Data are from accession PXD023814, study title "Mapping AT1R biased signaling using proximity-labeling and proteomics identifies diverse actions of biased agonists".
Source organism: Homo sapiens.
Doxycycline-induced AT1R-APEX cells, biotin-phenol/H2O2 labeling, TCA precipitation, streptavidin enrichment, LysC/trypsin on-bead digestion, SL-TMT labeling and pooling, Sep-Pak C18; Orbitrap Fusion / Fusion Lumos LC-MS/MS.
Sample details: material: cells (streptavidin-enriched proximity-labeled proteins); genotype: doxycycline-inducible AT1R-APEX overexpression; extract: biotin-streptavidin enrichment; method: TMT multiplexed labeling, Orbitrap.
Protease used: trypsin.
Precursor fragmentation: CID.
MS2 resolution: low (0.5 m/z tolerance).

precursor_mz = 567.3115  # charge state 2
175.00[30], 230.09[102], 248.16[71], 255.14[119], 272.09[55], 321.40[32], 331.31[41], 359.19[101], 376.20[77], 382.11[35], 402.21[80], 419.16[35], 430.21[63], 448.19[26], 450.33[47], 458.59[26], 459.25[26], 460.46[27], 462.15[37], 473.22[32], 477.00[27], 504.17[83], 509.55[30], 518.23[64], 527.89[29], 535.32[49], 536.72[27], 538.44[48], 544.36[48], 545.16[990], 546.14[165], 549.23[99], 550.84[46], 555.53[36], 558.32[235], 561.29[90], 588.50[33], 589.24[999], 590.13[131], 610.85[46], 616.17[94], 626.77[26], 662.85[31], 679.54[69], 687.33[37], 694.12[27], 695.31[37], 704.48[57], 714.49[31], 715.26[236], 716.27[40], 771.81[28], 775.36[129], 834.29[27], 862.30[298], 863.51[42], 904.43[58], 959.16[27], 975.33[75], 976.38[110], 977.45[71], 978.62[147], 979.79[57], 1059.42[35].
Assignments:
m/z 175.00: y1 +R
m/z 272.09: y2 +P
m/z 419.16: y3 +F
m/z 518.23: y4 +V
m/z 589.24: y5 +A
m/z 775.36: y7 +AD
m/z 359.19: b1 +[TMT6plex]-E
m/z 430.21: b2 +A
m/z 545.16: b3 +D
m/z 616.17: b4 +A
m/z 715.26: b5 +V
m/z 862.30: b6 +F
m/z 255.14: y2-17
m/z 558.32: p-18^2
m/z 546.14: b3 isotope
m/z 590.13: y5 isotope
m/z 716.27: b5 isotope
Interpretation: [TMT6plex]-EADAVFPR (confidence 99%)
Modified residues: a TMT 6/10/11-plex tag on the N-terminus; Elemental formula: C48[13C]4H81N12[15N]O15; Calculated monoisotopic mass: 1132.6080 Da; Intensity explained: 62%; Backbone bonds with an ion: 7 of 7; Source protein: MARVEL domain-containing protein 2 (MARVELD2, Q8N4S9); Organism: Homo sapiens; Neutral mass: 1132.608 Da